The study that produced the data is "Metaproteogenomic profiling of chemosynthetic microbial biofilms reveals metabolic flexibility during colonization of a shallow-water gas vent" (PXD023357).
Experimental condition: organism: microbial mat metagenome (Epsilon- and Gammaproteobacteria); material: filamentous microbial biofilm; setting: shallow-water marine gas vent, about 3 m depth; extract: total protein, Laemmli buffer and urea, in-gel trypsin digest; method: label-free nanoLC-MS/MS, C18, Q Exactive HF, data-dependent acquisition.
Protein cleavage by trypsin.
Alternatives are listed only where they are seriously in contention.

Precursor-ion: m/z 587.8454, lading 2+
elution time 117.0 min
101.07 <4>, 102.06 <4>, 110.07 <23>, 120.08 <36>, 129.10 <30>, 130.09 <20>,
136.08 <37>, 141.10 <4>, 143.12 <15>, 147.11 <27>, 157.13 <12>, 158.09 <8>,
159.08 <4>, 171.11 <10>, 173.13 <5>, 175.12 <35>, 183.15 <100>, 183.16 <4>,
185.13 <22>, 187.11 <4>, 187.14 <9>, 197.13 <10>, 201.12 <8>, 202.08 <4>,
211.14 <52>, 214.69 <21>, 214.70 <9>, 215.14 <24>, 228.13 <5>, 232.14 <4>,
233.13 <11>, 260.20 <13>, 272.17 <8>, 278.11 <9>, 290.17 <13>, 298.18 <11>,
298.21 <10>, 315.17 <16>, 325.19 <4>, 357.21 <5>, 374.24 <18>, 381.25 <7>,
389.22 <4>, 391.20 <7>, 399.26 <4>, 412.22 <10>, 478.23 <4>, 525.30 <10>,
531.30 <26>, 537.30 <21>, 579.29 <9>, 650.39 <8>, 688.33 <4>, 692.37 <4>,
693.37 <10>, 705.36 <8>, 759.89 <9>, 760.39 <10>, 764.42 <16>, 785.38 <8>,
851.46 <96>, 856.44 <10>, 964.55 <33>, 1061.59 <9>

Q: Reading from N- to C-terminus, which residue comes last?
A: Lysine (K).

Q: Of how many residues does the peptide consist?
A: 10 residues.

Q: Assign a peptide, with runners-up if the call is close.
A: LPISNIYNIK
Posterior probability: 99%
Other candidates: none

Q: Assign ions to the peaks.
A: 183.15 -> a(2), 851.46 -> y(7), 211.14 -> b(2), 136.08 -> Y immonium, 964.55 -> y(8), 129.10 -> y(1)-H2O, 147.11 -> y(1), 531.30 -> y(9)++, 537.30 -> y(4), 130.09 -> y(1)-NH3, 374.24 -> y(3), 764.42 -> y(6), 315.17 -> internal ISN, 260.20 -> y(2), 298.18 -> internal PIS, 525.30 -> b(5), 412.22 -> internal PISN, 278.11 -> internal YN, 1061.59 -> y(9), 201.12 -> internal IS, 650.39 -> y(5), 391.20 -> internal NIY, 228.13 -> internal NI, 173.13 -> internal IS-CO, 357.21 -> y(3)-NH3, 202.08 -> internal SN, 478.23 -> internal SNIY

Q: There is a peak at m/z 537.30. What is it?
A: At m/z 537.30 the ion is y(4), which denotes the last 4 residues (YNIK), charge 1+.

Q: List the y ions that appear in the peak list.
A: y1, y2, y3, y4, y5, y6, y7, y8 and y9.